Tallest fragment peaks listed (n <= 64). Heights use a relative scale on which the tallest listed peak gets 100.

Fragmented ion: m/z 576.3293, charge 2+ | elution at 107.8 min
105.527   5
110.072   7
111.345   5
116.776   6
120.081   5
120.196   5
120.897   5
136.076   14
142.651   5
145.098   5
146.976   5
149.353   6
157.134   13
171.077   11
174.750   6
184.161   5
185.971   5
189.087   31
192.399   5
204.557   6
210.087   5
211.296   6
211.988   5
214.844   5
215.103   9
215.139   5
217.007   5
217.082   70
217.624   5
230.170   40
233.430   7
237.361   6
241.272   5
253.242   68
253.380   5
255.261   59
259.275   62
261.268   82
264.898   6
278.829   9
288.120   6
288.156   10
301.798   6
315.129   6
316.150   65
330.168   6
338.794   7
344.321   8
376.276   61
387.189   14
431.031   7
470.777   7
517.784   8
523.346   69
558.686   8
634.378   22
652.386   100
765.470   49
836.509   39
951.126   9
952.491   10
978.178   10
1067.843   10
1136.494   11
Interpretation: TDVAIEFK[TMT6plex]
Match probability: 99%
Not ruled out: none
Modified residues: a TMT 6/10/11-plex tag on K8
Chemical formula: C50[13C]4H87N10[15N]O16
Theoretical neutral mass: 1150.6437 Da
Matched intensity: 50%
Bonds covered: 6 of 7
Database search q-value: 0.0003
Residues the ladder does not order: T1-D2
Fragment matches: {"y1": 376.276, "y2": 523.346, "y3": 652.386, "y4": 765.470, "y5": 836.509, "b2": 217.082, "b3": 316.150, "b4": 387.189, "y3-H2O": 634.378, "a2": 189.087, "a3": 288.156, "int DV": 215.103, "immonium F": 120.081, "whole tag": 230.170}

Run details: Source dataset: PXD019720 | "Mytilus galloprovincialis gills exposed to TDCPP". Origin (species): Mytilus galloprovincialis. Conditions of this sample: run type: fraction series; material: gills; mixed conditions: control, solvent control (acetone) and TDCPP 10 µg/L at 7 and 28 days; extract: high pH reversed-phase peptide fraction; fraction: fraction 2. The sample was digested using trypsin. Instrument | LTQ Orbitrap Elite.